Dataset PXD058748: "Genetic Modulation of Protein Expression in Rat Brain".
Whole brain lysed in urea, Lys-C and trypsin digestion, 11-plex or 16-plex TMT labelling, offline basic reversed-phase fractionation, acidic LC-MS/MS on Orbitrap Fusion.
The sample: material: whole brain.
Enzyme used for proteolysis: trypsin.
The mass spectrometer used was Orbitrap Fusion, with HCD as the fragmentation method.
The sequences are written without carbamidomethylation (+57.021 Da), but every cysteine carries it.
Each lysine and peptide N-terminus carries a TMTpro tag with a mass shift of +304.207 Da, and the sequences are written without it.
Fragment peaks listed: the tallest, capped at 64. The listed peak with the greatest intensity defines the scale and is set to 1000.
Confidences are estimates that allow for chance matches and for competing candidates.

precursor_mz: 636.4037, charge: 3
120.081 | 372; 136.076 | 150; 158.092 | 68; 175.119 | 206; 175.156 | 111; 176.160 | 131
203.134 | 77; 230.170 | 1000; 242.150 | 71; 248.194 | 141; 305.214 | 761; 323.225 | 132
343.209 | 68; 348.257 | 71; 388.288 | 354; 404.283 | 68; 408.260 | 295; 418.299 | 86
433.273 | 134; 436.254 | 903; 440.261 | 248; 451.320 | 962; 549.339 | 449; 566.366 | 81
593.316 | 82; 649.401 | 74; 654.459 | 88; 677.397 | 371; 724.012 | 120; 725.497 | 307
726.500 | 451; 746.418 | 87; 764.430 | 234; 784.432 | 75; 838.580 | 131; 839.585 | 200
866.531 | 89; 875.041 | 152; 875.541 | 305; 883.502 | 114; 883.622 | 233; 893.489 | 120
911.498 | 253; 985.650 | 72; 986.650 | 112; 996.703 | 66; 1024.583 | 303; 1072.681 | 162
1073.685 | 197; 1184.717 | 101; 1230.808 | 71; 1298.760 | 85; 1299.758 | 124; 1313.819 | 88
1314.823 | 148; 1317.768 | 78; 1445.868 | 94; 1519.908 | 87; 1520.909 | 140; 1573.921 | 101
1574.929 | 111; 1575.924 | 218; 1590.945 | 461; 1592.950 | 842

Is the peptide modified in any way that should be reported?
No, none to report.

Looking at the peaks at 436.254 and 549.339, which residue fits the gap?
The gap equals 113.085 and corresponds to leucine or isoleucine (L/I), which has a residue mass of 113.084.

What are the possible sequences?
MLQSFIKK
ID confidence: very high, 99%

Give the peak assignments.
[(120.081, "Imm-F"), (305.214, "tag ion"), (408.260, "a_1"), (436.254, "b_1"), (451.320, "y_1"), (549.339, "b_2"), (649.401, "a_3"), (677.397, "b_3"), (746.418, "b_4-H2O"), (764.430, "b_4"), (883.502, "a_5"), (883.622, "y_2"), (893.489, "b_5-H2O"), (911.498, "b_5"), (996.703, "y_3"), (1024.583, "b_6"), (1230.808, "y_5")]

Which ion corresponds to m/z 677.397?
Ion b_3 is the peak at m/z 677.397: the first 3 residues (MLQ), charge 1+.